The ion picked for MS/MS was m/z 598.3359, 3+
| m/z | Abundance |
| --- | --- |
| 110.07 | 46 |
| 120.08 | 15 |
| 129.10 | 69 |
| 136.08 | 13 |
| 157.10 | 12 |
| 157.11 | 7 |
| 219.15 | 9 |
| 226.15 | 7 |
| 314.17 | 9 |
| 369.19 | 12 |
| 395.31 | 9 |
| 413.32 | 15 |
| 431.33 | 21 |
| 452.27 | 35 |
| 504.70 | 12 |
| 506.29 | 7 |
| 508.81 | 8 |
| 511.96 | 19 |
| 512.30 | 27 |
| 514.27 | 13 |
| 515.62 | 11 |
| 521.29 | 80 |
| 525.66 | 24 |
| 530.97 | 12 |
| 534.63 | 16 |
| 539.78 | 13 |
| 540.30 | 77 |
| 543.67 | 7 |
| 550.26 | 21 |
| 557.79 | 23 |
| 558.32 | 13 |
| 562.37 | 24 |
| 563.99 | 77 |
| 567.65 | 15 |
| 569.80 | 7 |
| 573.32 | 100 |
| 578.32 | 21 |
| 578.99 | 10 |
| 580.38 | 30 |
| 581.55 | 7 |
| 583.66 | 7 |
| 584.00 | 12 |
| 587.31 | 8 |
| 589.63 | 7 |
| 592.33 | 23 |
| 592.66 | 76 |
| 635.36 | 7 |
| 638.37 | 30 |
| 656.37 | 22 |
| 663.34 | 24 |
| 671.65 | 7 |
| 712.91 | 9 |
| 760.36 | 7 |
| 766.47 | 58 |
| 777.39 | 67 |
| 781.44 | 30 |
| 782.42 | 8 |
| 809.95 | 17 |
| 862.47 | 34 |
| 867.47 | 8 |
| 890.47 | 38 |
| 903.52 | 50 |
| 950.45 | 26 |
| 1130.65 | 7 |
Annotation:
y4 369.19
y6 638.37
y7 766.47
y8 903.52
y8++ 452.27
y9++ 508.81
y10 1130.65
b4 550.26
b5 663.34
b6 777.39
b7 890.47
b8++ 514.27
b9++ 578.32
b10++ 656.37
b11++ 712.91
b12++ 781.44
b13++ 809.95
y2-H2O 157.10
b6-NH3 760.36
b9-NH3++ 569.80
a7 862.47
p-H2O+++ 592.33
p-NH3+++ 592.66
Imm-H 110.07
Imm-Y 136.08
Leading candidate: REYTINIHKRIHGVG (secure, 99%)
Modifications: none
Calculated monoisotopic mass: 1791.9856 Da
Error: +0.1 ppm
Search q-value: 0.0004
Taxon: Homo sapiens
Order not fixed by the main ion series: R1-T4, V14-G15

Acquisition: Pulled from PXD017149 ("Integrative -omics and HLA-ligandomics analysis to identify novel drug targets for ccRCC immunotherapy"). The sample derives from Homo sapiens. Recorded for this sample: material: tumor tissue; clinical group: clear cell renal cell carcinoma; extract: HLA class II peptides (Tü39 and L243 immunoprecipitation). Undigested sample; no protease applied. MS2 spectra: HCD, acquired on LTQ Orbitrap.